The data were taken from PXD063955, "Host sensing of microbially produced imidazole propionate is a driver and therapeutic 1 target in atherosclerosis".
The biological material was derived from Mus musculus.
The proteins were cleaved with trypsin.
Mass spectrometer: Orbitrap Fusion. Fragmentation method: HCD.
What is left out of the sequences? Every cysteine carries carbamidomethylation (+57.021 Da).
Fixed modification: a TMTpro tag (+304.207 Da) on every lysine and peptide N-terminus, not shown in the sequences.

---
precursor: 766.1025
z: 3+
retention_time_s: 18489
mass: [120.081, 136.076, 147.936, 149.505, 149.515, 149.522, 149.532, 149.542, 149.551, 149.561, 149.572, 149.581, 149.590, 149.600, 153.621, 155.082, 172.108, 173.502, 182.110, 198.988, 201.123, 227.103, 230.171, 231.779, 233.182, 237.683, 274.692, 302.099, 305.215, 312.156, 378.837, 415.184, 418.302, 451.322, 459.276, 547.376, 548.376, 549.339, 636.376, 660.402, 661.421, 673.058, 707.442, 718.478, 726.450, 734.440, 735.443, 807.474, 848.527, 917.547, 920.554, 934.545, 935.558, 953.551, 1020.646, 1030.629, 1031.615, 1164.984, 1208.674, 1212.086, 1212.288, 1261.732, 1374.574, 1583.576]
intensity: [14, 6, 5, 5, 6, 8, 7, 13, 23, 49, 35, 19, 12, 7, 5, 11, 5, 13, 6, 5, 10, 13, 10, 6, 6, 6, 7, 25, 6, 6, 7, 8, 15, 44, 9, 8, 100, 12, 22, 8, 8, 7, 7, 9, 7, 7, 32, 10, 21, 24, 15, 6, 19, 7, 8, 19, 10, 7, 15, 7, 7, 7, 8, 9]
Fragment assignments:
ion	m/z
int GP	155.082
int LS	201.123
int PE	227.103
y2++	274.692
intact tag	305.215
b1+	418.302
y1+	451.322
y6-NH3++	459.276
y2+	548.376
b2+	549.339
b3+	636.376
y4+	718.478
b4+	735.443
b5+	848.527
b6-H2O+	917.547
y6+	934.545
b6+	935.558
b7-H2O+	1030.629
y7+	1031.615
b8+	1208.674
Likeliest peptide: LMSVLSLCGPESGLPK
Estimated confidence: high, 99%
Other possibilities: nothing close
Modifications: only the fixed ones
Calculated monoisotopic mass: 2295.2828 Da
Error: +1.3 ppm
Explained intensity: 47%
Source protein: FRY like transcription coactivator (Fryl, F8VQ05)
Position in protein: 2363-2378
Order taken from the database: L7-C8, E11-S12, G13-L14